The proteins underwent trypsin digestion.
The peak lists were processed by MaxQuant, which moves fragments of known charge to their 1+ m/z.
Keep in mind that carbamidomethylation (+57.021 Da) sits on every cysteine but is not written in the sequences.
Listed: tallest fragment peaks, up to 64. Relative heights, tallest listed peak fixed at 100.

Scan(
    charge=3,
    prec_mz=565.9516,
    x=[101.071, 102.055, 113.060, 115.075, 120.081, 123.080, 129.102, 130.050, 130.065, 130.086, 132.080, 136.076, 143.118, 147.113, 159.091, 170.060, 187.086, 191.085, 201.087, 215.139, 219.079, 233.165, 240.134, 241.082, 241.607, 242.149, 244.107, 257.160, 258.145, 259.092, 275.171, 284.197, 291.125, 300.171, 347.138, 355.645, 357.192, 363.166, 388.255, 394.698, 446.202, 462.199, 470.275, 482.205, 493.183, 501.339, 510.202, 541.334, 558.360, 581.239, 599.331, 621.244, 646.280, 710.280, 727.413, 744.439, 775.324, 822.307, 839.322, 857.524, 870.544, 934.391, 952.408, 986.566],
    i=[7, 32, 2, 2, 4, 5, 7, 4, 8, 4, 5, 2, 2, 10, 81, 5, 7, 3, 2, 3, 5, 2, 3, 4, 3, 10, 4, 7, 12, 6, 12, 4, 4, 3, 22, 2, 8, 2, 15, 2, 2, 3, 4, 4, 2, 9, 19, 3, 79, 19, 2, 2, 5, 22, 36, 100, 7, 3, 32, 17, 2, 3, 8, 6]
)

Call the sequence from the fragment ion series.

The precursor, m/z 565.9516 with charge state 3+, has neutral mass 1694.833 Da.

We read the y series from the C-terminus, starting from water plus a proton (19.018):
y1 147.113: +128.095 = K
y2 275.171: +128.058 = Q
y3 388.255: +113.084 = L/I
y4 501.339: +113.084 = L/I
y5 558.360: +57.021 = G
y6 744.439: +186.079 = W
y7 857.524: +113.085 = L/I
y8 986.566: +129.042 = E
Last y ion to MH+: 709.27 = unidentified residues

b series | from N-terminus | start H+ (1.007):
b2 219.079: +218.072 = a gap consistent with A + M(+15.99), or M + S
b3 347.138: +128.059 = Q
b4 510.202: +163.064 = Y
b5 581.239: +71.037 = A
b6 710.280: +129.041 = E
b7 839.322: +129.042 = E
b8 952.408: +113.086 = L/I

Sequence with mass gaps: [gap 218.072]QYAEELWGLLQK. L = Leu or Ile.

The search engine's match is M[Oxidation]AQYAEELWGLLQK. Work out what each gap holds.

218.072: M[Oxidation]A, 218.073 by calculation
Total: 1694.834 Da calculated, 1694.833 Da from the precursor.

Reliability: 99%
Assignments:
101.071 imm(Q)
102.055 imm(E)
129.102 y(1)-H2O
130.086 y(1)-NH3
136.076 imm(Y)
147.113 y(1)
159.091 imm(W)
191.085 a(2)
201.087 int AE
219.079 b(2)
241.082 int EE-H2O
242.149 int LQ
244.107 int WG
257.160 y(2)-H2O
258.145 y(2)-NH3
259.092 int EE
275.171 y(2)
284.197 int GLL
300.171 int LW
347.138 b(3)
357.192 int LWG
363.166 int AQY
388.255 y(3)
446.202 b(4)-CH4SO
470.275 int LWGL
482.205 a(4)
501.339 y(4)
510.202 b(4)
541.334 y(5)-NH3
558.360 y(5)
581.239 b(5)
646.280 b(6)-CH4SO
710.280 b(6)
727.413 y(6)-NH3
744.439 y(6)
775.324 b(7)-CH4SO
839.322 b(7)
857.524 y(7)
934.391 b(8)-H2O
952.408 b(8)
986.566 y(8)